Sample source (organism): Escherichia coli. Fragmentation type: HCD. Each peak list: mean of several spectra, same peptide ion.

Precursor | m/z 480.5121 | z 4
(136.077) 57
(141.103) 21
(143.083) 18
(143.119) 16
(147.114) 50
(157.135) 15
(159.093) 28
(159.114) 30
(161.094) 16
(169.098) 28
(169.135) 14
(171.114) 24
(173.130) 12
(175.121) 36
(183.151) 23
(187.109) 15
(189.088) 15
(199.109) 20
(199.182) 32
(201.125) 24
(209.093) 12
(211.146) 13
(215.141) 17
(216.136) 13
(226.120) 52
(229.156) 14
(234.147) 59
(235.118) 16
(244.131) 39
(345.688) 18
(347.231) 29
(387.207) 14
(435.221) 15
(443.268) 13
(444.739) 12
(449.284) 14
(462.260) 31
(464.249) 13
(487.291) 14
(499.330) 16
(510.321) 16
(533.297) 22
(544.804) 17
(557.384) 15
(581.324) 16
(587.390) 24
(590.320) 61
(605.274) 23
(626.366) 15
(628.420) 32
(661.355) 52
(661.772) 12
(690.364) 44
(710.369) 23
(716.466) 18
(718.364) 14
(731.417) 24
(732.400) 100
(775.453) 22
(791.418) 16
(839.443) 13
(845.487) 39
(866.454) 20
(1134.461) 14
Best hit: M[Oxidation]NKSQLIDKIAAGADISK
Match confidence: secure, 99%
Molecular formula: C81H143N23O28S; Calculated mass: 1918.0194 Da; Intensity explained: 36%; Cleavages seen: 13 of 17; Species: Escherichia coli
Interpreted peaks: y1+ at 147.114 | y2-H2O+ at 216.136 | y2+ at 234.147 | y3+ at 347.231 | y4+ at 462.260 | y10++ at 487.291 | y5+ at 533.297 | y11++ at 544.804 | y6+ at 590.320 | b5+ at 605.274 | y7+ at 661.355 | a6+ at 690.364 | b6+ at 718.364 | y8+ at 732.400 | y9+ at 845.487